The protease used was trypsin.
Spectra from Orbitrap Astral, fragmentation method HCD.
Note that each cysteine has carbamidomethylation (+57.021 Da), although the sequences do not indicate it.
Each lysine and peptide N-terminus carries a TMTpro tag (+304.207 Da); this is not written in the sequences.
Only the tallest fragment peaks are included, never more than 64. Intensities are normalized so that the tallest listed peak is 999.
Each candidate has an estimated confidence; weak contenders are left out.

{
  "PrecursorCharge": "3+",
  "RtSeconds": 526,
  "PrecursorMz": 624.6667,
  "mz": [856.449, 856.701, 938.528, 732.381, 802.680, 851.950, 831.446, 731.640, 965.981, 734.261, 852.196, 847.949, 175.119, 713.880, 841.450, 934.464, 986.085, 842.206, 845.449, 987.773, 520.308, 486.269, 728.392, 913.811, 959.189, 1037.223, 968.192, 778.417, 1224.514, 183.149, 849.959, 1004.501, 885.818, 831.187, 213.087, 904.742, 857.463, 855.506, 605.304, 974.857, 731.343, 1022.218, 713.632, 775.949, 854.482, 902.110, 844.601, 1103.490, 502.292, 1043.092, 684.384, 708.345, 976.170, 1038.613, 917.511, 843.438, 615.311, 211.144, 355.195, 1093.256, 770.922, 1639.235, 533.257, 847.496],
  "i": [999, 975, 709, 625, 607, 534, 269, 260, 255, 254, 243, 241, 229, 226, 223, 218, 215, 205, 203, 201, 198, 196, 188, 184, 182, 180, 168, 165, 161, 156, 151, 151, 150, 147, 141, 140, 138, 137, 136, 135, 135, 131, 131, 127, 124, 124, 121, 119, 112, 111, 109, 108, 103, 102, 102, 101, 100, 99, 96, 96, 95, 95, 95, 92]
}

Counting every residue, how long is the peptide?
Length: 15 residues.

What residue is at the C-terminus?
That is arginine (R).

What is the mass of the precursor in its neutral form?
Computed: 1870.978 Da. Method: (m/z − 1.00728) × 3.

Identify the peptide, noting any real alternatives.
GASPDMAPILEPVDR
Confidence: confident, 99%
Also possible: none found

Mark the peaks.
175.119: y1
486.269: y4
502.292: b3-H2O
520.308: b3
615.311: y5
728.392: y6
732.381: b5
934.464: b7
938.528: y8

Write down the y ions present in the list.
y1, y4, y5, y6 and y8.